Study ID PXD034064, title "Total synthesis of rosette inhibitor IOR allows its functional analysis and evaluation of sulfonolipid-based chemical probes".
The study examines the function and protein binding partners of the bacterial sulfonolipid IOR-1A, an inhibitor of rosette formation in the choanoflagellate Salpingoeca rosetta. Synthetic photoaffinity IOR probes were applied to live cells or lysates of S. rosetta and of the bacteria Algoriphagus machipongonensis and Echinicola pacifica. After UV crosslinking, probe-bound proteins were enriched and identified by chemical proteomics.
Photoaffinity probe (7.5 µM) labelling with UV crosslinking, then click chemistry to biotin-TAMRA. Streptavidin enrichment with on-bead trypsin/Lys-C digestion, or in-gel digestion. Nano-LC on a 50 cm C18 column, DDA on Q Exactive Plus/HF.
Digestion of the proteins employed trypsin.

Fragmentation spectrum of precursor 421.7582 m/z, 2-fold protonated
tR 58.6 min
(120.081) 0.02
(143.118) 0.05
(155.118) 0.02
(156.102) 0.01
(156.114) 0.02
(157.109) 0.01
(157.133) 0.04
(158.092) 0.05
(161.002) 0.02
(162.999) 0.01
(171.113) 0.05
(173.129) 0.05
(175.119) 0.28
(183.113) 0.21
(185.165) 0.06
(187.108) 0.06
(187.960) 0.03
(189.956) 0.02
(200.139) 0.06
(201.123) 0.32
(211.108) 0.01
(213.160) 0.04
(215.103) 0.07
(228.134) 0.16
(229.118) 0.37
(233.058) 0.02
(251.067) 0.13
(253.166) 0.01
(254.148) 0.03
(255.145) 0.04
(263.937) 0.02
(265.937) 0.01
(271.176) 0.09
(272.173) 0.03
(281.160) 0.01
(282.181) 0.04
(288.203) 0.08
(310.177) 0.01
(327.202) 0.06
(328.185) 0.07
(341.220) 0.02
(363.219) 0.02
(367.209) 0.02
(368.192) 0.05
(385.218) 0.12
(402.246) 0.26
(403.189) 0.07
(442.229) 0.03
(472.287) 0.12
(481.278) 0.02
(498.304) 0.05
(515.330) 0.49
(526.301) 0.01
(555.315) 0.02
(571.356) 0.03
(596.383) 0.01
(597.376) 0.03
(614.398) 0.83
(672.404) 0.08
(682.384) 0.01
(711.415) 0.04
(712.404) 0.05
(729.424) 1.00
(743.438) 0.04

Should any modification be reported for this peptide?
None to report.

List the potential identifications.
IDVLNLR
Estimated probability: 0.99

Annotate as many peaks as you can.
y1-H2O+ = 157.109 | y1-NH3+ = 158.092 | y1+ = 175.119 | int VL-CO = 185.165 | int DV-CO = 187.108 | int LN-CO = 200.139 | a2+ = 201.123 | b2-H2O+ = 211.108 | int VL = 213.160 | int DV = 215.103 | int LN = 228.134 | b2+ = 229.118 | y2-NH3+ = 271.176 | y2+ = 288.203 | b3-H2O+ = 310.177 | int VLN = 327.202 | b3+ = 328.185 | int LNL = 341.220 | y3-NH3+ = 385.218 | y3+ = 402.246 | int DVLN = 442.229 | y4-NH3+ = 498.304 | y4+ = 515.330 | b5+ = 555.315 | y5-NH3+ = 597.376 | y5+ = 614.398 | y6-H2O+ = 711.415 | y6-NH3+ = 712.404 | y6+ = 729.424